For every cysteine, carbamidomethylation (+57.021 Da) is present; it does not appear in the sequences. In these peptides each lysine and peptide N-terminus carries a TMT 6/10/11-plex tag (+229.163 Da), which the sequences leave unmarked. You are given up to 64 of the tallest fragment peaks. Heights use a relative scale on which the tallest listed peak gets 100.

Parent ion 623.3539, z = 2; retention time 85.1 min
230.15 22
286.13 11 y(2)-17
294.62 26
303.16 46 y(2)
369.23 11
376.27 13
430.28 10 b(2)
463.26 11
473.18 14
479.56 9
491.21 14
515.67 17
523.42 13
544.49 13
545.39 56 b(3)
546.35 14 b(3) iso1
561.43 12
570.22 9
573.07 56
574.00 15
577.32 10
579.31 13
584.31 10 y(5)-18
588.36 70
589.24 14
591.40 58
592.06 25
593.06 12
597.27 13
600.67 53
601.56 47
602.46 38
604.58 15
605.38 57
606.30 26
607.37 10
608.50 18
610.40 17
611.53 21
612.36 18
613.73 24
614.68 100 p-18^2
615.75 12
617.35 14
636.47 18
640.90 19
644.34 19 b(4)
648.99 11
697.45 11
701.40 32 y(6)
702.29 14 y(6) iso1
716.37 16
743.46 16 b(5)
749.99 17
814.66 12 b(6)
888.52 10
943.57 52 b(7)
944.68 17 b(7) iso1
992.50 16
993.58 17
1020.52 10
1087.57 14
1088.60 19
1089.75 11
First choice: SLDVVAEQR
Confidence: 0.99
Mods: only the fixed ones; Monoisotopic mass: 1244.6928 Da; Bond coverage: 6 of 8; Species: Homo sapiens; Neutral mass: 1244.693 Da; Order not shown by the fragments: S1-L2, Q8-R9

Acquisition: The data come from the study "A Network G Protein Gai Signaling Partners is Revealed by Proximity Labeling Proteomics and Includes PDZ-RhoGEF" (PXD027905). Sampled organism(s): Homo sapiens. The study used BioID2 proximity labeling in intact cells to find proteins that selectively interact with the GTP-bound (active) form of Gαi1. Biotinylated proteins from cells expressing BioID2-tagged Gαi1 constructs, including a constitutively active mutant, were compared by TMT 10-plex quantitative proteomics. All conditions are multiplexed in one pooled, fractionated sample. For digestion, trypsin was used. Tandem mass spectra were obtained on Orbitrap Fusion by means of CID fragmentation. Fragment m/z values are accurate only to about 0.5.